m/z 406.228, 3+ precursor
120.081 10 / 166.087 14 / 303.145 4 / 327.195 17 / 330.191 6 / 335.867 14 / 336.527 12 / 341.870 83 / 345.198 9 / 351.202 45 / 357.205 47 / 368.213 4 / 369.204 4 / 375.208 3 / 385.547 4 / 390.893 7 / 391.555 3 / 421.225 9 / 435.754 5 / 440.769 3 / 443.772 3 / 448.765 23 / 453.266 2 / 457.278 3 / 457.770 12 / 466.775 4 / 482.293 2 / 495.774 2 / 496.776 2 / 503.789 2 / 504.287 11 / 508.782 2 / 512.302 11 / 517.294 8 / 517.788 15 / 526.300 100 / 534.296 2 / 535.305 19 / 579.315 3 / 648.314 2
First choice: RRKQPFTHF
Reliability: good, 90%
Mods: none
Chemical formula: C56H85N19O12
Calculated monoisotopic mass: 1215.6625 Da
Share of listed intensity explained: 35%
Backbone bonds with an ion: 3 of 8
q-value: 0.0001
From protein: Activating signal cointegrator 1 complex subunit 1 (ASCC1, Q8N9N2)
Protein's organism: Homo sapiens
Observed mass: 1215.662 Da
Fragment matches: imm F at 120.081, y1 at 166.087, y2 at 303.145, b7-H2O^2 at 448.765, b7^2 at 457.770, b8-H2O^2 at 517.294, b8-NH3^2 at 517.788, b8^2 at 526.300, y5 at 648.314

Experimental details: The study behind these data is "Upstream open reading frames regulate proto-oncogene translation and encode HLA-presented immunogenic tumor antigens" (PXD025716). The sample material stems from Homo sapiens. Experimental condition: material: CD34-enriched hematopoietic progenitor cells from mobilized blood; clinical group: benign (no hematological malignancy); extract: HLA class I peptides (W6/32 immunoaffinity); method: nano-LC-MS/MS, Orbitrap Fusion Lumos, CID, positive. The samples were not digested with a protease. Fragmented using CID.